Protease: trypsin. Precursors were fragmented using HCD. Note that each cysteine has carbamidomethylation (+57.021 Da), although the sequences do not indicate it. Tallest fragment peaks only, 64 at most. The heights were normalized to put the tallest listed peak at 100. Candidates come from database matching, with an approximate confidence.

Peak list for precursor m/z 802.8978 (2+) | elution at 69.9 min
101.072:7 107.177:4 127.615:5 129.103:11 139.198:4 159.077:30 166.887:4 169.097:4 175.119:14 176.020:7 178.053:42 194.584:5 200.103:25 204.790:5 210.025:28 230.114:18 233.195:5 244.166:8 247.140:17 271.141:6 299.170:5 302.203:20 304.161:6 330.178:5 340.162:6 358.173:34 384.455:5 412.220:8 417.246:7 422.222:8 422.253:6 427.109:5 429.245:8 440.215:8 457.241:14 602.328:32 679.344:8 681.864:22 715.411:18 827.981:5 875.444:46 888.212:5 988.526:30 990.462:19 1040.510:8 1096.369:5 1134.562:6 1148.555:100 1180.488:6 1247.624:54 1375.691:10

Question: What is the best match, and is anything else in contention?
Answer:
1. SAAQVCLCLGQLER, 0.99

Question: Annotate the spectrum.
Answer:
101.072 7 immonium Q
107.177 4 ?
127.615 5 ?
129.103 11 ?
139.198 4 ?
159.077 30 b2
166.887 4 ?
169.097 4 ?
175.119 14 y1
176.020 7 ?
178.053 42 ?
194.584 5 ?
200.103 25 internal-AQ
204.790 5 ?
210.025 28 ?
230.114 18 b3
233.195 5 ?
244.166 8 ?
247.140 17 ?
271.141 6 internal-AAQ
299.170 5 internal-AQV
302.203 20 ?
304.161 6 y2
330.178 5 a4
340.162 6 b4-H2O
358.173 34 b4
384.455 5 ?
412.220 8 ?
417.246 7 y3
422.222 8 ?
422.253 6 ?
427.109 5 ?
429.245 8 a5
440.215 8 b5-NH3
457.241 14 b5
602.328 32 y5
679.344 8 y11-H2O(2+)
681.864 22 ?
715.411 18 y6
827.981 5 ?
875.444 46 y7
888.212 5 ?
988.526 30 y8
990.462 19 ?
1040.510 8 ?
1096.369 5 ?
1134.562 6 ?
1148.555 100 y9
1180.488 6 ?
1247.624 54 y10
1375.691 10 y11

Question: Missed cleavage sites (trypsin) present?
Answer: No, none.

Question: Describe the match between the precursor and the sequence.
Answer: Expected m/z 802.8978; deviation 0.0 ppm.